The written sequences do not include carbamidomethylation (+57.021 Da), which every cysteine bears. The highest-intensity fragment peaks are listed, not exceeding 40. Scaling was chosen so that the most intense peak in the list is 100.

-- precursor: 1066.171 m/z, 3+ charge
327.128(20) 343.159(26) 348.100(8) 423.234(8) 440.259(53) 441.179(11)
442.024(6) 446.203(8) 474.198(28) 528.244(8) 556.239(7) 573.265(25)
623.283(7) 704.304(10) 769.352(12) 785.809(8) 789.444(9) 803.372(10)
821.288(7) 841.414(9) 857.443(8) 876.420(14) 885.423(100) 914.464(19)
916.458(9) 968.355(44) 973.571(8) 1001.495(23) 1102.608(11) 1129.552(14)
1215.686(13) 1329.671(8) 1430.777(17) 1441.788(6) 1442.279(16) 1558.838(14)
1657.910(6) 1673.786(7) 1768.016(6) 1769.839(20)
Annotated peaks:
ion	m/z
y4	440.259
y8	857.443
y9 +G	914.464
y10 +S	1001.495
y11 +Q	1129.552
y13 +SL	1329.671
y17	1769.839
y17++	885.423
y4-NH3	423.234
y17-H2O++	876.420
b7-NH3	821.288
b8-NH3	968.355
int. PDN	327.128
int. PPMD	441.179
int. PDNFVM	704.304
Matches:
1) CGFFPDNFVMVIPPMDSLQSGTTSQPPAR | probable, 90%
Elemental formula: C141H214N36O43S3; Intensity explained: 56%; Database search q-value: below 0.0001; Source protein: SH3 domain containing 21 (sh3d21, A0A671XES5); Neutral mass: 3195.491 Da; Residues whose order the peaks leave open: C1-I12, P13-D16, S17-L18, T22-Q25, P26-R29
Likely co-fragmented peptide: DVQMVQSQIEAIVTDLVSR, 2+, precursor 1066.06. Ions: b3 343.159, b4 474.198, b5 573.265, y7 789.444, y10 1102.608, y11 1215.686, y13 1430.777, y14 1558.838, y15 1657.910

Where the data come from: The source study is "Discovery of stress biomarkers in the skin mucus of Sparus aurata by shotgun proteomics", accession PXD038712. The sample comes from Sparus aurata. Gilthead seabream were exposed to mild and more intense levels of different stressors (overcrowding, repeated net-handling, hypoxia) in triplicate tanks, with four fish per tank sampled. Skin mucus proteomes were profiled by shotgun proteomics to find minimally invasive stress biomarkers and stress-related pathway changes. Sample details: material: skin mucus; treatment: hypoxia. Proteins were cut into peptides with trypsin. The spectra were recorded on Q Exactive.